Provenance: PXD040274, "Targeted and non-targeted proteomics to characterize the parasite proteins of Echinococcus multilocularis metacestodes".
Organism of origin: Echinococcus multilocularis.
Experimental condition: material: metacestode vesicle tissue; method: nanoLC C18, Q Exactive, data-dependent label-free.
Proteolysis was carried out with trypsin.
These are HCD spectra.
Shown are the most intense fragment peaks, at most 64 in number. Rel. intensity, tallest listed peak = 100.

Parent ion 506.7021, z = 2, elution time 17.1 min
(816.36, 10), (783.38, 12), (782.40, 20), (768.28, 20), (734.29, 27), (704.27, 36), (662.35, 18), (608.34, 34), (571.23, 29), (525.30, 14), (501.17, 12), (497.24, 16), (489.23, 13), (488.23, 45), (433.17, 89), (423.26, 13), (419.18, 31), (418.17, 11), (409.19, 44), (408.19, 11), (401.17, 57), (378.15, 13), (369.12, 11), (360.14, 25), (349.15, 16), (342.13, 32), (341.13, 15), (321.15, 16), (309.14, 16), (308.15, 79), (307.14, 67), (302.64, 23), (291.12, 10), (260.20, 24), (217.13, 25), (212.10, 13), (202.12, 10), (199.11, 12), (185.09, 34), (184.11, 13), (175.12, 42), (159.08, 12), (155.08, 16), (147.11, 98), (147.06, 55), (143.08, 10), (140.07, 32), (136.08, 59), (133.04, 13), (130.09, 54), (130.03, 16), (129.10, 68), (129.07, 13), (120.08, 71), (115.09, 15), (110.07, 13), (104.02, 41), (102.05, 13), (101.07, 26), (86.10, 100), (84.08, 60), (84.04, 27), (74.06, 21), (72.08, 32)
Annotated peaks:
175.12 y1 +R
768.28 y6
433.17 y7++ +P
704.27 y6-CH4SO
401.17 y7-CH4SO++
217.13 a2
120.08 immonium F
133.04 immonium C(cam)
Possible identities: {"FPGC(cam)M(ox)NDR": "fairly high, 90%"}
Chemical formula: C40H61N13O14S2; Calculated mass: 1011.3902 Da; Precursor error: -0.6 ppm; Intensity explained: 18%; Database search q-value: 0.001; Measured neutral mass: 1011.390 Da; Residues the ladder does not order: G3-D7